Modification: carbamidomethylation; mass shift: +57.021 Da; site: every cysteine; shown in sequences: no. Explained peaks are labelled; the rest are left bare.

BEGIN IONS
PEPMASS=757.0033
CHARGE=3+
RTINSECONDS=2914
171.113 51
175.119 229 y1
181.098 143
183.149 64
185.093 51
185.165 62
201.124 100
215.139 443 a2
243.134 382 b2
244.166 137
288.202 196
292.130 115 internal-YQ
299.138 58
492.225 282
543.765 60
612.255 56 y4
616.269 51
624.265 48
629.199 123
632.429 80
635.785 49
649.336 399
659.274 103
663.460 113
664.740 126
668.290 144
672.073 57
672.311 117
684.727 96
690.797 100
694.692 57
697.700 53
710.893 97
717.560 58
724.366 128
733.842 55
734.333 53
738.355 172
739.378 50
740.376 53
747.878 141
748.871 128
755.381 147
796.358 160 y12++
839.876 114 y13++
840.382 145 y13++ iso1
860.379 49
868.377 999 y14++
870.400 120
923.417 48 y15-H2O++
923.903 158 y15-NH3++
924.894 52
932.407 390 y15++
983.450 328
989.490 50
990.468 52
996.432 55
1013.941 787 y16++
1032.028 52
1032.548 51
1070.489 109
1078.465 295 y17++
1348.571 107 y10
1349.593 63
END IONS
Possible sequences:
- IEYQGSSRPAYEEFYNCR, almost certain
Modified residues: only the fixed ones
Monoisotopic mass: 2267.9906 Da
Precursor mass error: -1.1 ppm
Matched intensity: 47%
Observed mass: 2267.988 Da

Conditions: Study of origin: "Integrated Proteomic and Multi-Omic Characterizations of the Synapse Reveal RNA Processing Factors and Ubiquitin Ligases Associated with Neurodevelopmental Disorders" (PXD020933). The study's record names Homo sapiens and Mus musculus. Recorded for this sample: strain: hiPSC-derived induced neurons; material: induced neurons; time: 3 weeks; extract: postsynaptic density fraction. Digestion was done with trypsin. Spectra from Q Exactive, fragmentation method HCD.